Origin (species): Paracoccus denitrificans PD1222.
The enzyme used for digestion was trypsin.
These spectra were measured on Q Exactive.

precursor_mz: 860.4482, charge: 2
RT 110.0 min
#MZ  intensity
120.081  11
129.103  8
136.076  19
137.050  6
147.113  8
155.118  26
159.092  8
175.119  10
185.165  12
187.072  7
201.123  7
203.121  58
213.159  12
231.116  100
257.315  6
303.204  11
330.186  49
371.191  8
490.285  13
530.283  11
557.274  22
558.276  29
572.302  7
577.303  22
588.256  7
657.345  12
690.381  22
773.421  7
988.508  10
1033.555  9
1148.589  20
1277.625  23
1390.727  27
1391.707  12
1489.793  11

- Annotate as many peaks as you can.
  {"147.11": "y1", "577.30": "y5", "690.38": "y6", "1033.56": "y9", "1148.59": "y10", "1277.63": "y11", "1390.73": "y12", "1489.79": "y13", "231.12": "b2", "330.19": "b3", "572.30": "b5", "129.10": "y1-H2O", "203.12": "a2", "185.17": "int VI-CO", "213.16": "int VI"}

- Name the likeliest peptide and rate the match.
  VMVIEDETIIAMDLK (0.99)

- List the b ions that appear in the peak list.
  b2, b3 and b5.

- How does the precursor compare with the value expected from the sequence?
  Calculation gives m/z 860.4490, hence an error of -0.9 ppm.